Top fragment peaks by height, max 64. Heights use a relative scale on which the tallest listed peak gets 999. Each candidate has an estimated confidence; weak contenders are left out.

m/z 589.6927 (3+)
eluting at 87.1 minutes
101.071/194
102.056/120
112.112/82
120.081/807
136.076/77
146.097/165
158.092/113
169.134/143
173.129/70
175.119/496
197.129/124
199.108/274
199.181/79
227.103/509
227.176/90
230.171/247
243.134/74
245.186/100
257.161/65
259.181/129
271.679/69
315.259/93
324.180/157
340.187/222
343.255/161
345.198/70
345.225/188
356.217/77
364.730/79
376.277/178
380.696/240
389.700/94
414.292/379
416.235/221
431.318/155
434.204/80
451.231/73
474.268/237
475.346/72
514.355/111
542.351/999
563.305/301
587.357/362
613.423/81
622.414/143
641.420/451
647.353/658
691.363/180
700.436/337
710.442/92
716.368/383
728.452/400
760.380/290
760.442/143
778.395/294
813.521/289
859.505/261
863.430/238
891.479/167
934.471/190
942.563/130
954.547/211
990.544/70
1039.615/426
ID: [TMT6plex]-LAQVSPELLLEAVR
Estimated probability: 99%
Next best: nothing close
Intensity explained: 46% | Backbone bonds with an ion: 12 of 13 | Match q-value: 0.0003 | Protein match: Exportin-T (XPOT, I3JKM4) | Location: 424-437 | Observed mass: 1766.056 Da | Stretches of unproven order: A12-V13
Explained peaks: [(542.351, "b_3"), (175.119, "y_1"), (641.420, "b_4"), (1039.615, "y_9"), (728.452, "b_5"), (414.292, "b_2"), (587.357, "y_5"), (700.436, "y_6"), (813.521, "y_7"), (230.171, "tag ion"), (474.268, "y_4"), (340.187, "int PEL"), (954.547, "b_7"), (101.071, "immonium Q"), (345.225, "y_3"), (343.255, "b_1"), (942.563, "y_8"), (102.056, "immonium E"), (158.092, "y_1-NH3"), (514.355, "a_3"), (315.259, "a_1"), (710.442, "b_5-H2O"), (613.423, "a_4"), (356.217, "int ELL"), (257.161, "y_2-NH3")]

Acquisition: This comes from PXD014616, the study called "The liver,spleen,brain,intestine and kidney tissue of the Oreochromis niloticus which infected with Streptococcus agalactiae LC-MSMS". The origin of the sample is Oreochromis niloticus niloticus. Experimental condition: fraction: 5. enzyme=trypsin. Mass spectrometer Q Exactive, fragmentation HCD.